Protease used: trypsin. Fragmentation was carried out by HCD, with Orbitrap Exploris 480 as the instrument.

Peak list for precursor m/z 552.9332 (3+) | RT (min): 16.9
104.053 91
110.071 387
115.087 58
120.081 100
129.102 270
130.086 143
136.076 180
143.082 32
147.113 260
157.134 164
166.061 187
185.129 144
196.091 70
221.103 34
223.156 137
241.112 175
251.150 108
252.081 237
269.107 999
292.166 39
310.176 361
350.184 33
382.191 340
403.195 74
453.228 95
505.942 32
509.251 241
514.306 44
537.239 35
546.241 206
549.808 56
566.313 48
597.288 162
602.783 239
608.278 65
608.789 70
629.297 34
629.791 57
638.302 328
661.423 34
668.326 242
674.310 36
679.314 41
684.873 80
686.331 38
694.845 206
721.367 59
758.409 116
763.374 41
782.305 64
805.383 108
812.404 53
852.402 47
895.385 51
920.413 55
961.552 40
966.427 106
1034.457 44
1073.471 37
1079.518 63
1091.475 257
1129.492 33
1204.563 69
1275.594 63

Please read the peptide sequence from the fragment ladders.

The precursor ion at m/z 552.9332 carries charge 3+, so its neutral mass is 1655.778 Da.

The y series is read from the C-terminus and starts from water plus a proton (19.018):
y1 147.113: +128.095 = K
y2 310.176: +163.063 = Y
y? 597.288: +287.112 = a mass that would fit T + W
y? 668.326: +71.038 = A
y? 805.383: +137.057 = H
y? 920.413: +115.030 = D
y? 1034.457: +114.044 = N
y? 1091.475: +57.018 = G
y? 1204.563: +113.088 = L/I
y? 1275.594: +71.031 = A
Delta (MH+ - last y): 381.19 = a stretch of undetermined residues

Take a proton (1.007) as the start and read the b series from the N-terminus:
b2 269.107: +268.100 = a mass that would fit H + M
b3 382.191: +113.084 = L/I
b4 453.228: +71.037 = A
b5 566.313: +113.085 = L/I
b? 852.402: +286.089 = a stretch of undetermined residues

These steps get as far as (268.100 Da)LALGNDHA(287.112 Da)YK, leaving the gaps open. Mass does not tell L from I, so L stands for either.

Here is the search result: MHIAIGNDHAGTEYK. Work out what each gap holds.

The gap of 268.100 is MH, calculated 268.099.
The gap of 287.112 is GTE, calculated 287.112.
Calculated mass 1655.773 Da; observed 1655.778 Da.

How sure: high
Peak labels: 104.053 immonium M, 110.071 immonium H, 129.102 y1-H2O, 130.086 y1-NH3, 136.076 immonium Y, 147.113 y1, 157.134 int(IA-CO), 185.129 int(IA), 223.156 int(HI-CO), 241.112 a2, 251.150 int(HI), 269.107 b2, 292.166 y2-H2O, 310.176 y2, 382.191 b3, 403.195 y7++, 453.228 b4, 509.251 y14+++, 537.239 y10-H2O++, 546.241 y10++, 566.313 b5, 597.288 y5, 602.783 y11++, 629.297 y12-H2O++, 629.791 y12-NH3++, 638.302 y12++, 668.326 y6, 674.310 b13++, 686.331 y13-NH3++, 694.845 y13++, 763.374 y14++, 805.383 y7, 852.402 b8, 920.413 y8, 1034.457 y9, 1073.471 y10-H2O, 1091.475 y10, 1204.563 y11, 1275.594 y12